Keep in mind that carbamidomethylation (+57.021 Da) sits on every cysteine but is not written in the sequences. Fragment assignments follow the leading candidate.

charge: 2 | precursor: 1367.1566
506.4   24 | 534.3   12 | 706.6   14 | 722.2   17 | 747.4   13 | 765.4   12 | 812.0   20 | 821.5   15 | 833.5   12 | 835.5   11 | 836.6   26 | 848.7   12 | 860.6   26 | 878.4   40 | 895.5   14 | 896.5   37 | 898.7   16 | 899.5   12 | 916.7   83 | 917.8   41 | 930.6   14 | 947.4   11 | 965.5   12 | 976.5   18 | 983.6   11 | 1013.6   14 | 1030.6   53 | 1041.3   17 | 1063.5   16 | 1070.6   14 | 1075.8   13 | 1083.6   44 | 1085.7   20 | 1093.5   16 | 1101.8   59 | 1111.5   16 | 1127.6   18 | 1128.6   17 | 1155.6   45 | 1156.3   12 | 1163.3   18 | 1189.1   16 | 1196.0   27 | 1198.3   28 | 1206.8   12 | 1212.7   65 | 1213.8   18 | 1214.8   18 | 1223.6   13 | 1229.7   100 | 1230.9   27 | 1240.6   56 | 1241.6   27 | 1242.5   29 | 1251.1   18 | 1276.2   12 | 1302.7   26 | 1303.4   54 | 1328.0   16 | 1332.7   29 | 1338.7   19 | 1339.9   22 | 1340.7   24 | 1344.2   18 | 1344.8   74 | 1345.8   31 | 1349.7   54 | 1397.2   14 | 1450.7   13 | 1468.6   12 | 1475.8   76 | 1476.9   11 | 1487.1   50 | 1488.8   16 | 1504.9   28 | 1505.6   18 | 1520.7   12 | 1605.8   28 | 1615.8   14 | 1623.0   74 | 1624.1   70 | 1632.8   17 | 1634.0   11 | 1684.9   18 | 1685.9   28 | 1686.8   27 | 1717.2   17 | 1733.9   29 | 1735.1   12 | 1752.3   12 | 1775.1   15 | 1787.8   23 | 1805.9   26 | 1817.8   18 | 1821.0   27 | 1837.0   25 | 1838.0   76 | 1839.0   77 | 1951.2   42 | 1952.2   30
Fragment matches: 506.4 -> y4; 706.6 -> y6; 765.4 -> b7-H2O; 812.0 -> y14++; 896.5 -> b8; 916.7 -> y8; 917.8 -> y8 isotope; 965.5 -> b9-H2O; 983.6 -> b9; 1030.6 -> y9; 1083.6 -> y19++ or a10; 1101.8 -> y10; 1111.5 -> b10; 1155.6 -> y21++; 1212.7 -> y11-NH3; 1213.8 -> y11-NH3 isotope; 1240.6 -> b11-H2O; 1302.7 -> y23++; 1344.8 -> y12; 1345.8 -> y12 isotope; 1475.8 -> y13; 1476.9 -> y13 isotope; 1615.8 -> b14-NH3; 1623.0 -> y14; 1624.1 -> y14 isotope; 1632.8 -> b14; 1634.0 -> b14 isotope; 1685.9 -> b15-H2O; 1733.9 -> y15-NH3; 1735.1 -> y15-NH3 isotope; 1817.8 -> b16; 1821.0 -> y16-NH3; 1838.0 -> y16; 1839.0 -> y16 isotope; 1951.2 -> y17; 1952.2 -> y17 isotope
Best hit: EFFGSSQLSQFMDQANPLAELTHK(+8.01) (0.99)
Formula: C115[13C]6H181N29[15N]2O39S; Calculated mass: 2732.2996 Da; Bond coverage: 13 of 23; From protein: DNA-directed RNA polymerase subunit beta (rpoB, A6QEJ4); Stretches of unproven order: G4-Q7, D13-Q14, P17-L18, A19-E20, L21-K24

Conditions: Sample from Staphylococcus aureus subsp. aureus str. Newman. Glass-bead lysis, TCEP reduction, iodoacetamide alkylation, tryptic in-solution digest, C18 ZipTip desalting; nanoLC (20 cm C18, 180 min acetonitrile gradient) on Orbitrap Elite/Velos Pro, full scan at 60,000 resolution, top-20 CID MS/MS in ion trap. Enzyme used for proteolysis: trypsin. Fragmentation type: CID. Low-resolution MS/MS; allow 0.5 m/z on fragment masses.